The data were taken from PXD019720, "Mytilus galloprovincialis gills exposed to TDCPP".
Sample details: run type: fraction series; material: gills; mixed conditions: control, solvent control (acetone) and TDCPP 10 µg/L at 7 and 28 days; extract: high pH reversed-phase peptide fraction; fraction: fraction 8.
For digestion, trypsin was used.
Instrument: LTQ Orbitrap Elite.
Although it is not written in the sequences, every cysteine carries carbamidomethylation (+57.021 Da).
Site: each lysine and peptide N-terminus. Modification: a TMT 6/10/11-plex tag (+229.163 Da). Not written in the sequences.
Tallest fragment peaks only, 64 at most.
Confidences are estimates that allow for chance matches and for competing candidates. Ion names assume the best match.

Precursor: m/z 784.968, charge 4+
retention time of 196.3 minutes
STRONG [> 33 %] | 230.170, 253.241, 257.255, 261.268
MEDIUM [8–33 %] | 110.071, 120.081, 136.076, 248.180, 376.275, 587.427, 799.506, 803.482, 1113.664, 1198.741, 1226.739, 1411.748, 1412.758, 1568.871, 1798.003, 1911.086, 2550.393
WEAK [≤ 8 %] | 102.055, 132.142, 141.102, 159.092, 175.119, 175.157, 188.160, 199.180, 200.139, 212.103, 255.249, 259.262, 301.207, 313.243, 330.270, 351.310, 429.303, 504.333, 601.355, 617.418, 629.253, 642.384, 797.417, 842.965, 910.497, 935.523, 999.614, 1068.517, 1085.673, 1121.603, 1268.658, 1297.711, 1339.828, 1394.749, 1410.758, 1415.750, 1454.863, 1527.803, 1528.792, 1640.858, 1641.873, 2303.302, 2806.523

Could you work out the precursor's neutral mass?
Take the m/z, subtract 1.00728, multiply what remains by 4, and you get 3135.843 Da.

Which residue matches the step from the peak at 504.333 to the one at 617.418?
Here the gap is 113.085, a match for leucine or isoleucine (L/I) with its residue mass of 113.084.

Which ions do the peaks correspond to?
376.275 = y1, 504.333 = y2, 617.418 = y3, 803.482 = y5, 1454.863 = y8, 842.965 = y10^2+, 1798.003 = y11, 1911.086 = y12, 2550.393 = y18, 587.427 = b1, 799.506 = b3, 999.614 = b5, 1113.664 = b6, 1226.739 = b7, 1339.828 = b8, 1085.673 = a6, 102.055 = imm. E, 120.081 = imm. F, 230.170 = whole tag

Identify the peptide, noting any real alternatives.
1) KPDLSNLLLDDFFKGEIQK (confidence 0.99)